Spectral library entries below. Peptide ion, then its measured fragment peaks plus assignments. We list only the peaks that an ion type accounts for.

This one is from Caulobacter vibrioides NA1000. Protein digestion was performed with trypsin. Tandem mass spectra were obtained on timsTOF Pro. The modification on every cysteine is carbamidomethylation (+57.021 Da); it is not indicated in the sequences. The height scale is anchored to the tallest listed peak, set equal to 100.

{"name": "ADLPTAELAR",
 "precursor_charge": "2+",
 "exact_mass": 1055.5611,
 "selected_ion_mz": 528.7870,
 "data": [[246.154,1,"y2"],[314.168,1,"int AEL"],[359.238,3,"y3"],[397.205,2,"b4"],[399.189,3,"int PTAE"],[435.751,2,"y8++"],[488.284,8,"y4"],[559.320,21,"y5"],[642.358,2,"y6-H2O"],[643.344,1,"y6-NH3"],[660.366,36,"y6"],[739.409,6,"y7-H2O"],[757.421,100,"y7"],[870.504,3,"y8"]]}
Reliability: 0.99

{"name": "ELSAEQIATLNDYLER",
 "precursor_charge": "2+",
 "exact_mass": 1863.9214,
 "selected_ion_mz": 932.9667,
 "data": [[312.153,11,"b3-H2O"],[330.164,9,"b3"],[383.192,23,"b4-H2O"],[401.203,9,"b4"],[416.178,10,"int SAEQ"],[417.244,12,"y3"],[512.234,26,"b5-H2O"],[580.310,23,"y4"],[640.293,24,"b6-H2O"],[658.303,51,"b6"],[695.334,18,"y5"],[743.392,8,"a7"],[753.377,32,"b7-H2O"],[771.389,51,"b7"],[809.380,52,"y6"],[842.426,18,"b8"],[922.460,34,"y7"],[924.462,25,"p-NH3++"],[943.474,13,"b9"],[1023.512,64,"y8"],[1038.550,12,"b10-H2O"],[1056.559,8,"b10"],[1094.547,100,"y9"],[1207.634,34,"y10"],[1335.690,23,"y11"],[1864.933,89,"p"]]}
Reliability: 0.99

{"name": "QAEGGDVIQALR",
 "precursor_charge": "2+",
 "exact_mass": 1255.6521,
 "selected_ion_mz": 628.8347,
 "data": [[230.075,5,"int GGD"],[288.204,8,"y2"],[312.116,5,"b3-NH3"],[359.239,23,"y3"],[369.142,8,"b4-NH3"],[426.163,10,"b5-NH3"],[470.277,8,"y4-NH3"],[487.299,84,"y4"],[540.210,6,"b6-H2O"],[541.190,38,"b6-NH3"],[600.382,100,"y5"],[640.260,17,"b7-NH3"],[699.454,45,"y6"],[814.473,11,"y7"],[871.491,13,"y8"],[928.522,57,"y9"],[1057.570,49,"y10"],[1128.588,7,"y11"]]}
Reliability: 0.99

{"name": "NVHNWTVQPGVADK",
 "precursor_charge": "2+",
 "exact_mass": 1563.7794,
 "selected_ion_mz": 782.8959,
 "data": [[301.129,6,"int NW"],[333.179,10,"y3"],[351.176,12,"b3"],[440.214,6,"int PGVAD"],[465.223,20,"b4"],[568.310,5,"y6-H2O"],[586.319,100,"y6"],[676.345,40,"y12++"],[696.365,9,"y7-H2O"],[714.383,14,"y7"],[813.448,7,"y8"],[834.397,4,"b7-NH3"],[851.413,13,"b7"],[914.498,8,"y9"],[979.477,25,"b8"],[1450.759,12,"y13"]]}
Reliability: 0.99